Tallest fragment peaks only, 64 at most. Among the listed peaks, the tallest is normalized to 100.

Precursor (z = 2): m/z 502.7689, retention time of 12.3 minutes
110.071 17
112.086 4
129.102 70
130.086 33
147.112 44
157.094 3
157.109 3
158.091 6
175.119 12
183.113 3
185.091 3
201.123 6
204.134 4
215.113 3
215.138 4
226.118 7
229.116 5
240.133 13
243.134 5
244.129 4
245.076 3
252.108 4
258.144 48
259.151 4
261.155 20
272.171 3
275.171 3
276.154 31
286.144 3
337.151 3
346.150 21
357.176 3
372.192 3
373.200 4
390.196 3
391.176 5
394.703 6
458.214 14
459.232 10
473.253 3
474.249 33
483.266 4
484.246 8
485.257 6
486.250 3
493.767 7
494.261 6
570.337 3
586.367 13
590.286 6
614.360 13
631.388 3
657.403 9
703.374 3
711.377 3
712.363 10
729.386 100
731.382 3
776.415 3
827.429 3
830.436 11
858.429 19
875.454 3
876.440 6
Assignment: RAATTLDEK (85%) / none of these (15%)
Mods: none | Molecular formula: C41H73N13O16 | Monoisotopic mass: 1003.5298 Da | Precursor mass error: -6.5 ppm | Matched intensity: 63% | Bonds covered: 3 of 8 | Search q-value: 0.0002 | Protein: Probable ATP-dependent RNA helicase DDX27 (DDX27, Q96GQ7) | Organism: Homo sapiens | Neutral mass: 1003.523 Da | Order not shown by the fragments: R1-L6
Assigned peaks: 112.086: R-17 immonium, 129.102: y1-18, 130.086: y1-17, 147.112: y1, 201.123: LD-28 internal, 215.138: TL internal, 226.118: AAT-18 internal, 229.116: LD internal, 244.129: AAT internal, 245.076: DE internal, 258.144: y2-18, 276.154: y2, 483.266: b5-18, 484.246: b5-17, 486.250: y4-18, 493.767: precursor-18(2+), 494.261: precursor-17(2+), 586.367: a6, 614.360: b6, 711.377: b7-18, 712.363: b7-17, 729.386: b7, 830.436: a8, 858.429: b8

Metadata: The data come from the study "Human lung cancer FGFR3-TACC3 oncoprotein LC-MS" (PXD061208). The biological material was derived from Homo sapiens. The study looks for interaction partners that may mediate oncogenesis driven by the FGFR3-TACC3 fusion in lung cancer. FLAG immunoprecipitates from A549 cells expressing FGFR3 or one of two FGFR3-TACC3 fusion variants (FTS, FTL) were analysed by label-free quantitative proteomics. Recorded for this sample: strain: A549; material: cell lysate immunoprecipitate; genotype: FGFR3 overexpression; extract: anti-FLAG immunoprecipitation. The digesting enzyme was trypsin. Mass spectrometer Orbitrap Exploris 480, fragmentation HCD.